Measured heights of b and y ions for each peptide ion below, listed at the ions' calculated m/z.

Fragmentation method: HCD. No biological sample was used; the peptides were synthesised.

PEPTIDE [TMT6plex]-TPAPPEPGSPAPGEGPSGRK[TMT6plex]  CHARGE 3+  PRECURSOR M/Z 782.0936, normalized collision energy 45
331.218;73[b1]  376.276;32[y1]  415.756;13[y6^2]  428.271;6[b2]  499.308;100[b3]  508.788;2[y8^2]  532.377;2[y2]  557.314;17[y9^2]  589.398;3[y3]  592.833;2[y10^2]
596.361;2[b4]  641.359;11[y11^2]  684.875;2[y12^2]  761.912;8[y14^2]  773.483;4[y5]  822.456;14[b6]  830.505;20[y6]  1016.569;4[y8]  1063.562;2[b9]  1113.621;23[y9]
1184.658;3[y10]  1281.711;9[y11]  1425.765;2[y13]  1522.818;3[y14]

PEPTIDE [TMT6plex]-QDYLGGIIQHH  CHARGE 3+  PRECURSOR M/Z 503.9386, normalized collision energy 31
156.077;31[y1]  267.643;10[y4^2]  293.136;16[y2]  324.185;3[y5^2]  352.696;5[y6^2]  358.229;7[b1]  381.206;14[y7^2]  421.194;12[y3]  437.748;2[y8^2]  473.256;79[b2]
534.278;30[y4]  636.319;100[b3]  647.362;4[y5]  704.384;7[y6]  749.403;14[b4]  761.405;39[y7]  806.425;8[b5]  863.446;28[b6]  874.489;2[y8]  976.530;5[b7]

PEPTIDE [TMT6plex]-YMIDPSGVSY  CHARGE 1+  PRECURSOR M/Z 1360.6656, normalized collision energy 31
393.234;13[b1]  524.274;27[b2]  609.288;3[y6]  637.358;14[b3]  752.385;100[b4]  936.470;5[b6]  993.491;10[b7]  1092.560;8[b8]  1179.592;4[b9]